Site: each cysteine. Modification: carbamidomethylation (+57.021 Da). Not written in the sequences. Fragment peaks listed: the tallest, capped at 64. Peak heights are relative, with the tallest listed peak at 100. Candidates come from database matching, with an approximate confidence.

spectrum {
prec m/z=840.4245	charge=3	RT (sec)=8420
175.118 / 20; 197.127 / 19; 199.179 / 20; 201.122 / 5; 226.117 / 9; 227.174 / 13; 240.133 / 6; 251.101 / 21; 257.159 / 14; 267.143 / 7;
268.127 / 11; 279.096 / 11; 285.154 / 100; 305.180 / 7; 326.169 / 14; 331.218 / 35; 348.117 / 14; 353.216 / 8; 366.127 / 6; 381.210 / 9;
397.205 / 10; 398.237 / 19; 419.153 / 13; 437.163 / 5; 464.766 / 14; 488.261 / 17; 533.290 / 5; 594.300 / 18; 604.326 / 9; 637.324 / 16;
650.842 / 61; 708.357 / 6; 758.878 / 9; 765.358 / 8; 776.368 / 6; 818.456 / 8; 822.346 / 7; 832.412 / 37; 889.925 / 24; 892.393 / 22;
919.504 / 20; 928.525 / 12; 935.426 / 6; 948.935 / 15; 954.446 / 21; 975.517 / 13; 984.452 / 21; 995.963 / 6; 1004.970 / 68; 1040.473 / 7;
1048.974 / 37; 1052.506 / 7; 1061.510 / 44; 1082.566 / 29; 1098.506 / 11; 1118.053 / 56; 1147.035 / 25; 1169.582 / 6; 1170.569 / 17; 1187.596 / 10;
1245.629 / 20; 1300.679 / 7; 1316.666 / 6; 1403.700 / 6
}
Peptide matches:
- NGILLTEDFTDIPDVETVTDRR: 0.99
PTMs: none | Chemical formula: C108H175N29O40 | Error: -1.4 ppm | Explained intensity: 61% | Backbone bonds with an ion: 13 of 21 | Source protein: Neoverrucotoxin subunit beta-like (LOC115571480, A0A671Y352) | Protein positions: 496-517 | Order taken from the database: N1-I3, P13-D14, V15-D20
Assigned peaks:
285.154  b3
1004.970  y17++
650.842  y11++
1118.053  y19++
1061.510  y18++
832.412  y14++
331.218  y2
889.925  y15++
954.446  y16++
175.118  y1
199.179  int IL-CO
398.237  b4
594.300  y10++
1170.569  y10-NH3
488.261  y8++
257.159  a3
326.169  int DIP
975.517  y8
227.174  int IL
268.127  b3-NH3
1187.596  y10
758.878  y13++
381.210  b4-NH3
267.143  b3-H2O
1052.506  y18-H2O++
1300.679  y11
995.963  y17-H2O++
708.357  y12++
1169.582  y10-H2O
201.122  int TV

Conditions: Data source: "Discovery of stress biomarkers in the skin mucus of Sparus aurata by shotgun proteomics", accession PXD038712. Sample: Sparus aurata. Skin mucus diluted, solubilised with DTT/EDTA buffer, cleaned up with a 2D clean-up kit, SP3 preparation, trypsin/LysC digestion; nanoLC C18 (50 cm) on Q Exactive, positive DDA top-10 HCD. Sample details: material: skin mucus; treatment: hypoxia. Protein digestion was performed with trypsin. The spectra were recorded on Q Exactive.